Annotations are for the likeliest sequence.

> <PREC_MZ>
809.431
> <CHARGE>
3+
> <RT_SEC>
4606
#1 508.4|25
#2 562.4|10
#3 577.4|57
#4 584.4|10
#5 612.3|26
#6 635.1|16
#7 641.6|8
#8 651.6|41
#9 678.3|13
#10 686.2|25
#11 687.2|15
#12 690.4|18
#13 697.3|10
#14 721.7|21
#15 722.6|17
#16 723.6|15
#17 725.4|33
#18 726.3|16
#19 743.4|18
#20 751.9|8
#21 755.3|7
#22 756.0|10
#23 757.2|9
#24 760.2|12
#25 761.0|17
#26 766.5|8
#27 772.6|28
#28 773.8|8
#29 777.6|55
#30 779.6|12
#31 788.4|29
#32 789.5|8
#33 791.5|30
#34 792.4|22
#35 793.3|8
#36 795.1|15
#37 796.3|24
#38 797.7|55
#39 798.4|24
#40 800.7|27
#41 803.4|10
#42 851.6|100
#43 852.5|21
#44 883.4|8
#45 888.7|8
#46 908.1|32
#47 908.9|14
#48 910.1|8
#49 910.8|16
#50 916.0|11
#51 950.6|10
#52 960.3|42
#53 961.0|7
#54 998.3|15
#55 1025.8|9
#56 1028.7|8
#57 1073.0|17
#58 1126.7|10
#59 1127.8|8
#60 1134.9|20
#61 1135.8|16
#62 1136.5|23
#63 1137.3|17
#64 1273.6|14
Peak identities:
851.6  y(11) 2+
577.4  y(5) 2+
960.3  b(15) 2+
651.6  y(13) 3+
725.4  b(6)
908.1  y(12) 2+
772.6  y(9) 2+
612.3  b(5)
508.4  y(2)
796.3  b(7)
910.8  b(14) 2+
635.1  y(6) 2+
726.3  b(6) M+1
1273.6  b(12)
697.3  a(6)
883.4  b(8)
Call: [+42.0106]-SETDHIASTSSDK[+304.2071]NVGK[+304.2071], 99%
Modifications: acetylation on the N-terminus, a TMTpro tag on K13 and a TMTpro tag on K17; Formula: C89[13C]14H170N24[15N]4O38; Protein: Coiled-coil domain-containing protein 186 (CCDC186, Q7Z3E2); Position in protein: 2-18

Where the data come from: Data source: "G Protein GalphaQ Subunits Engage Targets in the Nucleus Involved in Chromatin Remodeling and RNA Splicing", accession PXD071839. Sampled organism(s): Homo sapiens. Digestion protease: trypsin. Fragment spectra were generated by CID and measured on Orbitrap Fusion. The fragment scans are low resolution (about ±0.5 m/z).